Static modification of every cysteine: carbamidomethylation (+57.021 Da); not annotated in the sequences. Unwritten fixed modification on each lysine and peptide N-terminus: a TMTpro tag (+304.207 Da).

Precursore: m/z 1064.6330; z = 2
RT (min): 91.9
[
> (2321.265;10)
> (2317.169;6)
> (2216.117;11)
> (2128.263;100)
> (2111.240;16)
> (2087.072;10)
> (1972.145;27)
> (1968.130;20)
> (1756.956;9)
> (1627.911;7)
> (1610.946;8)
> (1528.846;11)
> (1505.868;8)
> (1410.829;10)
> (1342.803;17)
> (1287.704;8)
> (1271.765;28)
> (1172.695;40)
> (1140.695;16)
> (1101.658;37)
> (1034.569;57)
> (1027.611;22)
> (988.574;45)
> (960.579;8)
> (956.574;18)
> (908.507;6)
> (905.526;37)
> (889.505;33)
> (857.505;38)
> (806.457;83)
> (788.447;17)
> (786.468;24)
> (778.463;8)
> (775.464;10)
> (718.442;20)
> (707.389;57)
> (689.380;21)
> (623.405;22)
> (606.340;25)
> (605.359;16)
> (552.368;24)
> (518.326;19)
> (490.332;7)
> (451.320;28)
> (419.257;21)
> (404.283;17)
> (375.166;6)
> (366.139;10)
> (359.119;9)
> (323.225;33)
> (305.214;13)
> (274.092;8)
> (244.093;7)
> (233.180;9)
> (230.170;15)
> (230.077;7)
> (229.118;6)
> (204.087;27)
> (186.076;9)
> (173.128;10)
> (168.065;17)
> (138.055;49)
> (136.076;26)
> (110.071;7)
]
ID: NVSLGNVLAVAYATK (confident, 99%)
Mods: only the fixed ones; Elemental formula: C84[13C]14H164N20[15N]4O27; Theoretical neutral mass: 2127.2549 Da; Precursor mass error: -1.6 ppm; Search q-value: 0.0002; Order taken from the database: none
Interpreted peaks: 2128.263 precursor, 988.574 b7, 1172.695 b9, 857.505 y5, 1101.658 b8, 889.505 b6, 1271.765 b10, 451.320 y1, 136.076 imm(Y), 786.468 y4, 552.368 y2, 623.405 y3, 1027.611 y7, 419.257 b1, 718.442 b4, 518.326 b2, 956.574 y6, 1342.803 b11, 605.359 b3, 1140.695 y8, 305.214 intact tag, 1410.829 y11, 775.464 b5, 1610.946 y13, 960.579 a7, 1505.868 b12, 490.332 a2

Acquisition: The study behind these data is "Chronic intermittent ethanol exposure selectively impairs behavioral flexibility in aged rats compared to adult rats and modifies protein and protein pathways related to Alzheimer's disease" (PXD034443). Sample: Rattus norvegicus. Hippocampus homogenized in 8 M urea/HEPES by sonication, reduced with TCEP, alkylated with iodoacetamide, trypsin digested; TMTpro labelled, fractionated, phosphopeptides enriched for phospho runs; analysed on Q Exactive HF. Experimental condition: material: hippocampus; time: young adult (8 weeks old at start); tmt mix: ethanol gavage and water gavage rats; fraction: 21. Digestion enzyme: trypsin. Run on Q Exactive HF.